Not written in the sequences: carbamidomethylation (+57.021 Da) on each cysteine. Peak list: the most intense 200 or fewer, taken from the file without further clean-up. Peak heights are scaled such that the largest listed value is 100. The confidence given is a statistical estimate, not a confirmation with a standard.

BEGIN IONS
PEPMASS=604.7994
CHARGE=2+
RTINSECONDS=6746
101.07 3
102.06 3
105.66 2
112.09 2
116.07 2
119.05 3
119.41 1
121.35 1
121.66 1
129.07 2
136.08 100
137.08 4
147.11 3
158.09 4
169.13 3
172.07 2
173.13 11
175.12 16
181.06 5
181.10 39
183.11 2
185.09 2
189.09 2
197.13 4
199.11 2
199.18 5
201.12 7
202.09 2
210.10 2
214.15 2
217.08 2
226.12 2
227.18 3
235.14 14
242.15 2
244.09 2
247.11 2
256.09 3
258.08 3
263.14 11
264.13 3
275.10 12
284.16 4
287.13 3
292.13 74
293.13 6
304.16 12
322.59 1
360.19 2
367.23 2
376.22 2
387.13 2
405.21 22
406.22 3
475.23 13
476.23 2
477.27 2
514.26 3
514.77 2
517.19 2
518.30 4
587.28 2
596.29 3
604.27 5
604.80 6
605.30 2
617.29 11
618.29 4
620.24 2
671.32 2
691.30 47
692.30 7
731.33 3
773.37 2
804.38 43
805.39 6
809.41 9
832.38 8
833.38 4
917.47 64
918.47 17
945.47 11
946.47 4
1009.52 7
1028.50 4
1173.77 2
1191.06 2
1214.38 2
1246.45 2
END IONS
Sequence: YQIISEGNER
Confidence: 0.99
Formula: C51H81N15O19 | Precursor mass error: +0.8 ppm | Share of listed intensity explained: 72% | Bonds covered: 6 of 9 | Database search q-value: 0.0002 | Protein match: Prion-like-, putative (Bma-ketn-1, A0A4E9FQM8) | Species: Brugia malayi
Annotated peaks:
101.07: Imm-Q
102.06: Imm-E
112.09: Imm-R-17
136.08: Imm-Y
137.08: Imm-Y isotope
158.09: y1-17
172.07: GN internal
173.13: IS-28 internal
175.12: y1
183.11: IS-18 internal
189.09: SE-28 internal
199.18: II-28 internal
201.12: IS internal
214.15: QI-28 internal
217.08: SE internal
227.18: II internal
242.15: QI internal
244.09: NE internal
264.13: a2
275.10: b2-17
287.13: y2-17
292.13: b2
293.13: b2 isotope
304.16: y2
405.21: b3
406.22: b3 isotope
475.23: y4
476.23: y4 isotope
514.26: y9-18^2+
514.77: y9-18^2+ isotope
518.30: b4
596.29: parent-17^2+
604.80: parent^2+
605.30: parent^2+ isotope
691.30: y6
692.30: y6 isotope
804.38: y7
805.39: y7 isotope
917.47: y8
918.47: y8 isotope
1028.50: y9-17

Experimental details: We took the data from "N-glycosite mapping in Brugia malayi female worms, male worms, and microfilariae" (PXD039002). Organism of origin: Brugia malayi. Recorded for this sample: material: whole worms; time: adult male; treatment: PNGase F deglycosylation in 18O water; extract: total tryptic peptides (no enrichment). Digest: trypsin. Data were collected on Q Exactive.